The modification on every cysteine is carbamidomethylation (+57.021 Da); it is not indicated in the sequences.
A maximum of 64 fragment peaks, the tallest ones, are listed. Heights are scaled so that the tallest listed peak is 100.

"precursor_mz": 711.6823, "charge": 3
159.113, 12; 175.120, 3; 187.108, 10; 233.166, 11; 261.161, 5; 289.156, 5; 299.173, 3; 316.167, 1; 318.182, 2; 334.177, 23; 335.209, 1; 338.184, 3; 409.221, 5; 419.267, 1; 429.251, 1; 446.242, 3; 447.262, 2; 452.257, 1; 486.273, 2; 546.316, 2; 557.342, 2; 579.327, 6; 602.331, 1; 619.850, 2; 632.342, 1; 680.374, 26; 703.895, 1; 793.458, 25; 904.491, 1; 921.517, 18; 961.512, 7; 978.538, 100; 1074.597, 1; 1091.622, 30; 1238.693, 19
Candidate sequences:
1. LWHDQEPYYACILAPTR	weak
Identified fragments: y1 (175.12); y5 (557.34)

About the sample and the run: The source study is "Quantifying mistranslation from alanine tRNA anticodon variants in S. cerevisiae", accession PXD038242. Sample from Saccharomyces cerevisiae. The sample: material: cells; medium: medium lacking leucine and uracil. Proteolytic enzyme: trypsin. Acquisition details: instrument Orbitrap Eclipse, fragmentation HCD.